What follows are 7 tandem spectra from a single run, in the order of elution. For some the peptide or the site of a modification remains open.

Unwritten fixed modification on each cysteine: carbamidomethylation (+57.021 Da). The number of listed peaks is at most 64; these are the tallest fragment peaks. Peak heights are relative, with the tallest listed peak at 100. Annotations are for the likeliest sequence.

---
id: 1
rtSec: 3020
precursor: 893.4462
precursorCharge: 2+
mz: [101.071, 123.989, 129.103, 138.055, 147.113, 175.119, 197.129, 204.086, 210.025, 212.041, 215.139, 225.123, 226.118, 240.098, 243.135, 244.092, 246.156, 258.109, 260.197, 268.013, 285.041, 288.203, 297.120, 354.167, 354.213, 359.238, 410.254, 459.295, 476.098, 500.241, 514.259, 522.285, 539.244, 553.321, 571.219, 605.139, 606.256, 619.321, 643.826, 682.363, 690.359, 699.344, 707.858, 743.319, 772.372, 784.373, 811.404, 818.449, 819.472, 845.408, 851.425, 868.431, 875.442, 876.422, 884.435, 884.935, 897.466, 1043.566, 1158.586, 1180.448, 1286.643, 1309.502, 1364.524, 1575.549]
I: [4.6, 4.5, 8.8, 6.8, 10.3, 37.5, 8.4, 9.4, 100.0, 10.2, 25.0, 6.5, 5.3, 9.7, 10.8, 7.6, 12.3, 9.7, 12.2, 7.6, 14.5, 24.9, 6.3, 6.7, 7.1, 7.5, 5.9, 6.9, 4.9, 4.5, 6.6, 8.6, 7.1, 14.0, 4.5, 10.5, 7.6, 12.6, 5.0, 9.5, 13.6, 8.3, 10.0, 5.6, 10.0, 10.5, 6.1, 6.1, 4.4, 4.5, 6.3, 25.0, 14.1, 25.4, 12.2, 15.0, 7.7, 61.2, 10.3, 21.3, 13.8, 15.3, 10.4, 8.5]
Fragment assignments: [(147.113, "y1 +K"), (260.197, "y2 +L"), (459.295, "y4 +AQ"), (619.321, "y5 +C"), (690.359, "y6 +A"), (818.449, "y7 +K"), (1043.566, "y9 +PQ"), (522.285, "y9(2+)"), (1158.586, "y10 +D"), (1286.643, "y12 +GA"), (643.826, "y12(2+)"), (707.858, "y13(2+) +Q"), (772.372, "y14(2+) +E"), (243.135, "b2 +E[Methyl]V"), (500.241, "b4 +EQ"), (743.319, "b7 +GAD"), (129.103, "y1-H2O"), (699.344, "y13-NH3(2+)"), (225.123, "b2-H2O"), (354.167, "b3-H2O"), (539.244, "b5-H2O"), (215.139, "a2"), (884.435, "precursor-H2O(2+)"), (884.935, "precursor-NH3(2+)"), (244.092, "internal-GAD"), (354.213, "internal-PQK"), (101.071, "imm Q")]
Candidate sequences:
- E[Methyl]VEQGADPQKACAQLK, strong
Calculated mass: 1784.8727 Da
Error: +2.9 ppm
Source protein: Saposin B-type domain-containing protein (DPMN_024834, A0A9D4LS46)
Order not fixed by the main ion series: E1-V2, G5-A6, P8-Q9, A13-Q14

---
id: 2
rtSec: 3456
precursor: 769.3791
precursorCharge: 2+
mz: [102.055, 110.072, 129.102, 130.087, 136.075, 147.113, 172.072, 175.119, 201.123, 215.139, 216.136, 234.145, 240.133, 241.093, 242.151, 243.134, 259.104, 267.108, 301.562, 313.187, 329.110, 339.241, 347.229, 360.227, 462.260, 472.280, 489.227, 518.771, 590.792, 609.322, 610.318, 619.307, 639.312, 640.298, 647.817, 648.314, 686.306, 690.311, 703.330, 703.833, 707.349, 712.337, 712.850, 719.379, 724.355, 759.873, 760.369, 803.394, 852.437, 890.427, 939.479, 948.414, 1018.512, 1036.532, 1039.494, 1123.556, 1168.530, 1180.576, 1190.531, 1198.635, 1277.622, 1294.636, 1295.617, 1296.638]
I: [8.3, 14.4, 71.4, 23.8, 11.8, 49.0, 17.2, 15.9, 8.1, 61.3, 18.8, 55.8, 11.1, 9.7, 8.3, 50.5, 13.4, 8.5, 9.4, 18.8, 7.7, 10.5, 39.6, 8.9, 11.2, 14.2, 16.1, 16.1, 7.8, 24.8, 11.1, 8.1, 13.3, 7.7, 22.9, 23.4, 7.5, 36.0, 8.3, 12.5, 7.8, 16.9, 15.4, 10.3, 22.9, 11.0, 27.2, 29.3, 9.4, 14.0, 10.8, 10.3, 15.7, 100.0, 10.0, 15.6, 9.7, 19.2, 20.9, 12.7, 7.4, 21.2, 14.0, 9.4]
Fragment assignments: [(147.113, "y1 +K"), (234.145, "y2 +S"), (347.229, "y3 +L"), (462.260, "y4 +D"), (609.322, "y5 +F"), (724.355, "y6 +D"), (852.437, "y7 +K"), (939.479, "y8 +S"), (1036.532, "y9 +P"), (518.771, "y9(2+)"), (1123.556, "y10 +S"), (1180.576, "y11 +G"), (590.792, "y11(2+)"), (1294.636, "y12 +N"), (647.817, "y12(2+)"), (712.337, "y13(2+) +E"), (243.134, "b2 +LE"), (1190.531, "b11"), (129.102, "y1-H2O"), (130.087, "y1-NH3"), (216.136, "y2-H2O"), (1018.512, "y9-H2O"), (1277.622, "y12-NH3"), (639.312, "y12-NH3(2+)"), (703.330, "y13-H2O(2+)"), (703.833, "y13-NH3(2+)"), (215.139, "a2"), (759.873, "precursor-H2O(2+)"), (760.369, "precursor-NH3(2+)"), (172.072, "internal-NG"), (201.123, "internal-LS"), (241.093, "internal-NGS-H2O"), (259.104, "internal-NGS"), (313.187, "internal-PSK"), (690.311, "internal-PSKDFD"), (102.055, "imm E"), (648.314, "y12(2+) M+1")]
Candidate sequences:
- LENGSPSKDFDLSK with an M+1 precursor, very strong
Calculated mass: 1535.7468 Da
Source protein: Uncharacterized protein (DPMN_148574, A0A9D4FC52)
Order not fixed by the main ion series: none

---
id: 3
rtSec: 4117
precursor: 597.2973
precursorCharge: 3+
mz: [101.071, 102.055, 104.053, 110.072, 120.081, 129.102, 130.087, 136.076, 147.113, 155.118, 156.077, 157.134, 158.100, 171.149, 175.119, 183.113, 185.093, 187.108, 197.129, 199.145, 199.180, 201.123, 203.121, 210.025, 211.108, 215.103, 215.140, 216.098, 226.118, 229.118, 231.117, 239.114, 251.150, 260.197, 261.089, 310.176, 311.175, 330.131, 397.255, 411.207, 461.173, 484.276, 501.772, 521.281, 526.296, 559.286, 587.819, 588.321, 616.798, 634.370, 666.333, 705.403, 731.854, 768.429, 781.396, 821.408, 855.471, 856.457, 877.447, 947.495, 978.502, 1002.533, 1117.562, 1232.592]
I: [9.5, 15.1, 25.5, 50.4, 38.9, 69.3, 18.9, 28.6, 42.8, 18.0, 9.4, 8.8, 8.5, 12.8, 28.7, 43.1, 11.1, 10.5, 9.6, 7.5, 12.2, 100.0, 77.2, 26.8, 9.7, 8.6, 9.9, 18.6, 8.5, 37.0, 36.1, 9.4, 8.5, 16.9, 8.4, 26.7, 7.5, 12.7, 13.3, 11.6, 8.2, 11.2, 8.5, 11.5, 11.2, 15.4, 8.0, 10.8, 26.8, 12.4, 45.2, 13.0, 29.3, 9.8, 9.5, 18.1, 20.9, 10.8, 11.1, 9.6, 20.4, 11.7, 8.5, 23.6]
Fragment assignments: [(147.113, "y1 +K"), (260.197, "y2 +L"), (397.255, "y3 +H"), (526.296, "y4 +E"), (768.429, "y6 +NK"), (855.471, "y7 +S"), (1002.533, "y8 +F"), (501.772, "y8(2+)"), (1117.562, "y9 +D"), (559.286, "y9(2+)"), (1232.592, "y10 +D"), (616.798, "y10(2+)"), (666.333, "y11(2+) +V"), (731.854, "y12(2+) +M"), (229.118, "b2 +EV"), (129.102, "y1-H2O"), (130.087, "y1-NH3"), (211.108, "b2-H2O"), (310.176, "b3-H2O"), (102.055, "a1"), (201.123, "a2"), (171.149, "internal-VV-CO"), (187.108, "internal-VD-CO"), (199.145, "internal-VV"), (203.121, "internal-VM-CO"), (215.103, "internal-VD"), (231.117, "internal-VM"), (251.150, "internal-HL"), (330.131, "internal-VDD"), (461.173, "internal-MVDD"), (104.053, "imm M"), (110.072, "imm H"), (120.081, "imm F")]
Candidate sequences:
- EVVMVDDFSNKEHLK, very strong
Calculated mass: 1788.8716 Da
Error: -0.9 ppm
Source protein: Polypeptide N-acetylgalactosaminyltransferase (DPMN_071676, A0A9D3Z503)
Order not fixed by the main ion series: E1-V2, N10-K11

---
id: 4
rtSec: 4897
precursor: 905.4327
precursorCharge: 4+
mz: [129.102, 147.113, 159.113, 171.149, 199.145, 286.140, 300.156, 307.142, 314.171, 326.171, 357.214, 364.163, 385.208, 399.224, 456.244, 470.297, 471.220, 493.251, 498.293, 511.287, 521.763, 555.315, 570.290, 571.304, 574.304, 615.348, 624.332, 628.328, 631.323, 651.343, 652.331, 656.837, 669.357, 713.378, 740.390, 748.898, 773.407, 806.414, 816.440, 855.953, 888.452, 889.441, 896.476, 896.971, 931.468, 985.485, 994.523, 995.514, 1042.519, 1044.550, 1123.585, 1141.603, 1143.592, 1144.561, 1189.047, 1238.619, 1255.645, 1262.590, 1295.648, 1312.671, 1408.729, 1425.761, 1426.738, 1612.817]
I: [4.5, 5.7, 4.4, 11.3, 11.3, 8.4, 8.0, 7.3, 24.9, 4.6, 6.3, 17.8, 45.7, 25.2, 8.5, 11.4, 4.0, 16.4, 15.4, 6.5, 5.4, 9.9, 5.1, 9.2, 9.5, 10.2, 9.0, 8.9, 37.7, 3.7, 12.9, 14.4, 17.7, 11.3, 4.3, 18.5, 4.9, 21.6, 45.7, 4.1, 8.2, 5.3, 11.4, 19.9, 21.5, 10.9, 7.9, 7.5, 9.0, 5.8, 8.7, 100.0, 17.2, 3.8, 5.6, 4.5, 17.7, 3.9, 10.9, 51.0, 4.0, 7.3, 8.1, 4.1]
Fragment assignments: [(147.113, "y1 +K"), (615.348, "y6"), (888.452, "y9 +N[Deamidated]GT"), (493.251, "y10(2+) +P"), (1042.519, "y11 +G"), (521.763, "y11(2+)"), (1262.590, "b12"), (1189.047, "b23(2+)"), (129.102, "y1-H2O"), (159.113, "a2")]
Candidate sequences:
- SVGDGEKVEFDVVEGEKGNEASNVTGPN[Deamidated]GTPVQGSK, weak

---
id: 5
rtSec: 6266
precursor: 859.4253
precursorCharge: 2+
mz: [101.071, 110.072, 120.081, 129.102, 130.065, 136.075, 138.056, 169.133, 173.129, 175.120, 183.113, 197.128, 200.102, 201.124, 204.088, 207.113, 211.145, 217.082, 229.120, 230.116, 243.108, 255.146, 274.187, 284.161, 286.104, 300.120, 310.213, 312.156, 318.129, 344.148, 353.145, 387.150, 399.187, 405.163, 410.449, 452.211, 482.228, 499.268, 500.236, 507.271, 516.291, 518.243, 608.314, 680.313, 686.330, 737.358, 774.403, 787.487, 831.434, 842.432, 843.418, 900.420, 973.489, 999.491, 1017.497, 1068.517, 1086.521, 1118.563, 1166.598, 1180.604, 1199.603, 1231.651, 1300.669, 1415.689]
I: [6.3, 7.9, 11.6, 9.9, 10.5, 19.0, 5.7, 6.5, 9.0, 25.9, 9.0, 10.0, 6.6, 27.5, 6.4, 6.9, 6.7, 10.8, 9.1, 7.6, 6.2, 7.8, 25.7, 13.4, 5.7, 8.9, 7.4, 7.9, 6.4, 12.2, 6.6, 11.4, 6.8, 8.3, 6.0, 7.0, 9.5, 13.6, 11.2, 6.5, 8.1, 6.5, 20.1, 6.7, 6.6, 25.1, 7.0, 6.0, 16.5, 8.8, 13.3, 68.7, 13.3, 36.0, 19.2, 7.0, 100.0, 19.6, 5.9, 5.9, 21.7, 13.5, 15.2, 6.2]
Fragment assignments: [(175.120, "y1 +R"), (507.271, "y4 +ANF"), (608.314, "y5 +T"), (737.358, "y6 +E"), (900.420, "y7 +Y"), (999.491, "y8 +V"), (1086.521, "y9 +S"), (1199.603, "y10 +L"), (1300.669, "y11 +T"), (1415.689, "y12 +D"), (201.124, "b2 +LS"), (518.243, "b5 +TDT"), (1068.517, "y9-H2O"), (183.113, "b2-H2O"), (284.161, "b3-H2O"), (399.187, "b4-H2O"), (500.236, "b5-H2O"), (173.129, "a2"), (217.082, "internal-TD"), (300.120, "internal-TDT-H2O"), (318.129, "internal-TDT"), (405.163, "internal-STDT"), (120.081, "imm F"), (136.075, "imm Y")]
Candidate sequences:
- LSTDTLSVYETANFR with an M+1 precursor, very strong
Calculated mass: 1715.8366 Da
Source protein: Eukaryotic translation initiation factor 3 subunit B (DPMN_035275, A0A9D4M701)
Order not fixed by the main ion series: L1-S2, A12-F14

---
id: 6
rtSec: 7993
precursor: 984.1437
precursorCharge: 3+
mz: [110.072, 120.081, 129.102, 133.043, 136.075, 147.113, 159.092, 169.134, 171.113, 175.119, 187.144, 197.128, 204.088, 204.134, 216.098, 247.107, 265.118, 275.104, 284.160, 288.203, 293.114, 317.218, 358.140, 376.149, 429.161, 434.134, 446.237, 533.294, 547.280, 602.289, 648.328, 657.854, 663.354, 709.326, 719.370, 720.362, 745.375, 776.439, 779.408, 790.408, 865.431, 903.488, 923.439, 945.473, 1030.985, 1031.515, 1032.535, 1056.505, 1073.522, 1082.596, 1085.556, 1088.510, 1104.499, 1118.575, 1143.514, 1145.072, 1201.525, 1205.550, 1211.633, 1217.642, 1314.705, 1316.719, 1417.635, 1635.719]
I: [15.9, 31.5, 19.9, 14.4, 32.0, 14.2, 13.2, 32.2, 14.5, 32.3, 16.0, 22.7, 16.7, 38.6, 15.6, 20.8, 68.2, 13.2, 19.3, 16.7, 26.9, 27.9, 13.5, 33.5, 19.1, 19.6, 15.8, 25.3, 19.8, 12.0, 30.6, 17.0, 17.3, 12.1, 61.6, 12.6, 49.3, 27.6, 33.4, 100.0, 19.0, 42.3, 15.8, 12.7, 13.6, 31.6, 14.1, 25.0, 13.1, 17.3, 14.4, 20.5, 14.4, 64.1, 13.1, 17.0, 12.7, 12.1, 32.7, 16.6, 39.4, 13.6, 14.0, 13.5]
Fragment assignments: [(175.119, "y1 +R"), (446.237, "y4 +GVD"), (547.280, "y5 +T"), (648.328, "y6 +T"), (719.370, "y7 +A"), (790.408, "y8 +A"), (903.488, "y9 +L"), (1118.575, "y11 +SQ"), (1217.642, "y12 +V"), (1314.705, "y13 +P"), (657.854, "y13(2+)"), (1088.510, "y21(2+)"), (1085.556, "b10"), (1417.635, "b13 +GCD"), (709.326, "b13(2+)"), (1635.719, "b15 +MS"), (1030.985, "y20-H2O(2+)"), (284.160, "internal-SPV"), (434.134, "internal-TGCD"), (110.072, "imm H"), (120.081, "imm F"), (133.043, "imm C(cam)")]
Candidate sequences:
- LFTFHAGPITGCDMSPVSQLAATTGVDR with an M+1 precursor, strong
Calculated mass: 2948.4161 Da
Source protein: Cilia- and flagella-associated protein 44 (DPMN_077855, A0A9D4BNP2)
Order not fixed by the main ion series: L1-G7, P8-T10, G11-D13, M14-S15, S18-Q19, G25-D27

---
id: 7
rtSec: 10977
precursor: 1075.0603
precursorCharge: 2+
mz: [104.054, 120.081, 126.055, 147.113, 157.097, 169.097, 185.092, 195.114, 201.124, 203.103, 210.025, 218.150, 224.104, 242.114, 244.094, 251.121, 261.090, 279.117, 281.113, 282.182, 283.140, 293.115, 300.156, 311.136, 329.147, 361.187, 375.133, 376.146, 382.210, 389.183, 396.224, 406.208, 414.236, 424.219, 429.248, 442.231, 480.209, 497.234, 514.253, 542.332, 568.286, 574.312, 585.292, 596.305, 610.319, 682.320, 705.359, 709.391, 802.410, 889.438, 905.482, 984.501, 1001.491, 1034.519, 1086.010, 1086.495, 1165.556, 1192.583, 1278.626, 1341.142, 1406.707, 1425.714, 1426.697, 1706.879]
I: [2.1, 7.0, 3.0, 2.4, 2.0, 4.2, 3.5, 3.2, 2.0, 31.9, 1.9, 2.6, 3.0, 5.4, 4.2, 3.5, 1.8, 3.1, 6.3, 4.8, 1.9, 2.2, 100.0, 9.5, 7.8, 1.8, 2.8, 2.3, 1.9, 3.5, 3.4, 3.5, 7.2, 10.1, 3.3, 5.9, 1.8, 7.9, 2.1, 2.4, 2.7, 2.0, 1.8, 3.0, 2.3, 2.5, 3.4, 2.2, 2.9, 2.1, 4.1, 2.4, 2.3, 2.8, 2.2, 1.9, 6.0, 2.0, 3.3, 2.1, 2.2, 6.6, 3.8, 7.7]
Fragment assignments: [(147.113, "y1 +K"), (218.150, "y2 +A"), (705.359, "y6"), (905.482, "y8 +SL"), (1034.519, "y9 +E"), (1165.556, "y10 +M"), (1425.714, "y12 +FI"), (1706.879, "y15 +PAI"), (185.092, "b2 +SP"), (242.114, "b3 +G"), (329.147, "b4 +S"), (442.231, "b5 +L"), (610.319, "b7 +PA"), (201.124, "y2-NH3"), (224.104, "b3-H2O"), (311.136, "b4-H2O"), (424.219, "b5-H2O"), (157.097, "a2"), (414.236, "a5"), (282.182, "internal-LPA"), (429.248, "internal-PAIF"), (542.332, "internal-PAIFI"), (104.054, "imm M"), (120.081, "imm F")]
Candidate sequences:
- SPGSLPAIFIMESLMEQVAK with an M+1 precursor, very strong
Calculated mass: 2147.1006 Da
Source protein: FAD-binding PCMH-type domain-containing protein (DPMN_053546, A0A9D4CMA9)
Order not fixed by the main ion series: S1-P2, P6-A7, F9-I10, S13-L14, M15-V18

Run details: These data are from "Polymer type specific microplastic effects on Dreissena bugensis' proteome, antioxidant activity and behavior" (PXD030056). Species sampled: Dreissena rostriformis bugensis. Recorded for this sample: material: digestive gland. Digestion was done with trypsin. Source instrument: Q Exactive HF-X.